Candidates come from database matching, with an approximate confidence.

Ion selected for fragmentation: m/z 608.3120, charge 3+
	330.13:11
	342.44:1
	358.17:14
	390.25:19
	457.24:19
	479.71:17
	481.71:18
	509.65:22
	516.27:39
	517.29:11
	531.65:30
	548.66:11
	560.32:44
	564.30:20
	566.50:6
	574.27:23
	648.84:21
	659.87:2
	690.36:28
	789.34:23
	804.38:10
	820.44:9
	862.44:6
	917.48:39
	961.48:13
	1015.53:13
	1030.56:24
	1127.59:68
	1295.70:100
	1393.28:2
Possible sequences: {"VVEEAPAPLIDEDARAK": "90%"}
Modifications: none
Elemental formula: C79H131N21O28
Error: -18.1 ppm
Matched intensity: 49%
Bonds covered: 7 of 16
Measured neutral mass: 1821.914 Da
Matched peaks: 330.13 [int(EEA)] | 560.32 [y5] | 564.30 [y10^2+] | 804.38 [y7] | 862.44 [y16^2+] | 917.48 [y8] | 1030.56 [y9] | 1127.59 [y10] | 1295.70 [y12]

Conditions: Digested with trypsin. Instrument used: timsTOF Pro.